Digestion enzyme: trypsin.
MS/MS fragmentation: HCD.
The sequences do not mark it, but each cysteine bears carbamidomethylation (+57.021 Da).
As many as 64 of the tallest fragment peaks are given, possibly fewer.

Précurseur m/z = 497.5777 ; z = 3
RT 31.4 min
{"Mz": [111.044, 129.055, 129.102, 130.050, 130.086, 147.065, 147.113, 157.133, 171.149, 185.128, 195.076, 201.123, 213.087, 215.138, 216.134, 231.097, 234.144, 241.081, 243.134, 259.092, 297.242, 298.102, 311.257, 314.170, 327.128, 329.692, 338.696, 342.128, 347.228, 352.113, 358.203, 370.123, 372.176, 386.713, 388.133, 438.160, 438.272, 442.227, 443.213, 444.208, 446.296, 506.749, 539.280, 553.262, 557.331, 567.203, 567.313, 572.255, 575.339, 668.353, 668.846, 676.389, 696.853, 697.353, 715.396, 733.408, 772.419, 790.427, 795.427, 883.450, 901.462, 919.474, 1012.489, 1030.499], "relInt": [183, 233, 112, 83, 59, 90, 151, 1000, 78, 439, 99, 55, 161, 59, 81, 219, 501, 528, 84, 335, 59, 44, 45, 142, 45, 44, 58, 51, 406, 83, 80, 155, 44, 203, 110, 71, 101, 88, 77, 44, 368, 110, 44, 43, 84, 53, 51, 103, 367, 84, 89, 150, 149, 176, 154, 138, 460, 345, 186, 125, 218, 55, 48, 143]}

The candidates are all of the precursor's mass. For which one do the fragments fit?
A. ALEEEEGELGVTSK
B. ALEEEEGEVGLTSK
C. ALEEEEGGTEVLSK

Answer: C
The counts of b and y ions that match are 9 for A, 9 for B and 14 for C.

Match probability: 99%
Labelled peaks: a2 157.13, int EE-H2O 241.08, y2 234.14, y8-H2O 772.42, b2 185.13, y3 347.23, y4 446.30, y5 575.34, y8 790.43, int EE 259.09, int TE 231.10, y9-H2O 901.46, y8-H2O^2 386.71, int TE-H2O 213.09, int EEE-H2O 370.12, y7-H2O 715.40, y1 147.11, y6 676.39, y10-H2O 1030.50, b3 314.17, y7 733.41, y1-H2O 129.10, int EEE 388.13, b5 572.26, int LE 243.13, y5-H2O 557.33, y2-H2O 216.13, y7-H2O^2 358.20, b4 443.21, y4-NH3^2 215.14, y1-NH3 130.09, y6^2 338.70, y9 919.47, int LS 201.12, y6-H2O^2 329.69, int LEE 372.18